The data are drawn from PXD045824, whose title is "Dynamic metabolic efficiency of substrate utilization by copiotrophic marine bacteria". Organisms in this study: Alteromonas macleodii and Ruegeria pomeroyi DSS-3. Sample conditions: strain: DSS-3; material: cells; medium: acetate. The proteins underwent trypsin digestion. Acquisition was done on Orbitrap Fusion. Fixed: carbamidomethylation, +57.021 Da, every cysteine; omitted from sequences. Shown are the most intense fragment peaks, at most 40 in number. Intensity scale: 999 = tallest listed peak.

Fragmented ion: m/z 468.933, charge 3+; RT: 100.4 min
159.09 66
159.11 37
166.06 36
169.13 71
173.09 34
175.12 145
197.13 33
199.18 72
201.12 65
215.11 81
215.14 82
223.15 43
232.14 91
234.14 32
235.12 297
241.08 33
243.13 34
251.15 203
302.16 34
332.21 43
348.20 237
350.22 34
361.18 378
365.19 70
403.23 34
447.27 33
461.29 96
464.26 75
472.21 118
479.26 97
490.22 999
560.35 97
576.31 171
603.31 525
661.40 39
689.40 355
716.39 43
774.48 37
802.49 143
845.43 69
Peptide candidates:
1. IPHLVEIIEERG	secure
Molecular formula: C63H105N17O19 | Backbone bonds with an ion: 8 of 11 | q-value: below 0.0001 | From protein: Large ribosomal subunit protein uL30 (rpmD, Q5LW40) | Residues: 51-62 | Observed mass: 1403.777 Da
Fragment ions:
| m/z | ion |
|---|---|
| 215.11 | y_2-NH3 |
| 215.14 | EI-CO internal |
| 223.15 | HL-CO internal |
| 232.14 | y_2 |
| 235.12 | PH internal |
| 243.13 | EI internal |
| 251.15 | HL internal |
| 302.16 | y_5++ |
| 348.20 | b_3 |
| 350.22 | HLV internal |
| 361.18 | y_3 |
| 447.27 | PHLV internal |
| 461.29 | b_4 |
| 472.21 | y_4-H2O |
| 479.26 | HLVE internal |
| 490.22 | y_4 |
| 560.35 | b_5 |
| 576.31 | PHLVE internal |
| 603.31 | y_5 |
| 661.40 | a_6 |
| 689.40 | b_6 |
| 716.39 | y_6 |
| 802.49 | b_7 |
| 845.43 | y_7 |